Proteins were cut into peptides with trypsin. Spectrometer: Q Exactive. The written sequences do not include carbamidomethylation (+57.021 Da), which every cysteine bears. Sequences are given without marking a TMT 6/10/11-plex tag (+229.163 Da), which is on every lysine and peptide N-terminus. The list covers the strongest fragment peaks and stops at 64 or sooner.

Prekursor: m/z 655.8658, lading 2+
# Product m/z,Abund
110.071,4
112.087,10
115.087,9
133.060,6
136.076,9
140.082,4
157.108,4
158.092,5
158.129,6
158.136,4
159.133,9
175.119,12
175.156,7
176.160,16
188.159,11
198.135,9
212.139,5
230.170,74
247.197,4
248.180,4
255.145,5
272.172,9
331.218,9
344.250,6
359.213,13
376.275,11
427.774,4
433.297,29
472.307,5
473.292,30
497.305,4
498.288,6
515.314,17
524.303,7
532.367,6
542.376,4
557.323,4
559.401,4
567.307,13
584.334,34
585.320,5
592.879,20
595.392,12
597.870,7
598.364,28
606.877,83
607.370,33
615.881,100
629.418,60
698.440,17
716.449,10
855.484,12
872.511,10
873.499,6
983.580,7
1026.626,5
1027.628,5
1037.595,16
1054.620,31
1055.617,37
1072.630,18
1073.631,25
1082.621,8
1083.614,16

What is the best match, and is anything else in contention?
ERS(ph)PVGK
Confidence in the match: 99%
Not ruled out: none

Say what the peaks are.
606.877 p-98(2+), 230.170 tag ion, 629.418 y4, 584.334 b3-98, 433.297 y2, 515.314 b2, 698.440 y5-98, 359.213 b1, 376.275 y1, 112.087 immonium R-17, 331.218 a1, 498.288 b2-17, 532.367 y3, 427.774 y6-98(2+), 497.305 b2-18

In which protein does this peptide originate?
Torsin-1A-interacting protein 1 (TOR1AIP1, Q5JTV8), residues 77 to 83.

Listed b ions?
b1 and b2.

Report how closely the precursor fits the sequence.
Taking 655.8653 as the calculated m/z, the error equals +0.7 ppm.

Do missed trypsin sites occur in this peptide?
Missed sites: 1, after R2.